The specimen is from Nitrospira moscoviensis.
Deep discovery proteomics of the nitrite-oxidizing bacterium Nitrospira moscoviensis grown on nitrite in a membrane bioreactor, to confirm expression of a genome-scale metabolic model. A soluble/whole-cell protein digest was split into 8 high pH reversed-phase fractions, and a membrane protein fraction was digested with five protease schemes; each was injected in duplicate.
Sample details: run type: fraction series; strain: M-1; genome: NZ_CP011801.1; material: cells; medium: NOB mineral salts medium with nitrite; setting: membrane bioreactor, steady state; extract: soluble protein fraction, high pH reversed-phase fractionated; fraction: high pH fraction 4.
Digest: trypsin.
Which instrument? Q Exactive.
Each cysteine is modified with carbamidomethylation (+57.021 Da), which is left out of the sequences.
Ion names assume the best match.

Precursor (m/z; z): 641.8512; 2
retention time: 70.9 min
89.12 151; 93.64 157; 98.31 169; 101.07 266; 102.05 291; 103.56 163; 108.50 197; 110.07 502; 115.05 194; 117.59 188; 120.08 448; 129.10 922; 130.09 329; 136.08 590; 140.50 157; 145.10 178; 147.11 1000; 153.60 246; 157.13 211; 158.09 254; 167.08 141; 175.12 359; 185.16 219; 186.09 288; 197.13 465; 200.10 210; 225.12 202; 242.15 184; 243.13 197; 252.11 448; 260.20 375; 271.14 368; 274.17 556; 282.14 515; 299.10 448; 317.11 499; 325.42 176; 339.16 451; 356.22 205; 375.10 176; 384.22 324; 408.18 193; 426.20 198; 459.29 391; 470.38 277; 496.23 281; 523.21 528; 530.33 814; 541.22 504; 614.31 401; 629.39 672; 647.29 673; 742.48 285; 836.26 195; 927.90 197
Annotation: 147.11 y1, 260.20 y2, 459.29 y5, 530.33 y6, 629.39 y7, 742.48 y8, 225.12 b2, 282.14 b3, 339.16 b4, 426.20 b5, 541.22 b6, 129.10 y1-H2O, 130.09 y1-NH3, 408.18 b5-H2O, 523.21 b6-H2O, 197.13 a2, 200.10 int. AGA, 271.14 int. AGAA, 317.11 int. GGSD, 101.07 Imm-Q
Leading candidate: (-17.03)-QIGGSDLVAGAAIK
Posterior probability: 99%
Also possible: none
Mods: cyclisation to pyroglutamate on the N-terminus
Monoisotopic mass: 1281.6929 Da
Share of listed intensity explained: 48%
Protein: Uncharacterized protein (NITMOv2_3952, A0A0K2GI95)
Organism: Nitrospira moscoviensis
Neutral mass: 1281.688 Da
Order taken from the database: Q1-I2, G10-A12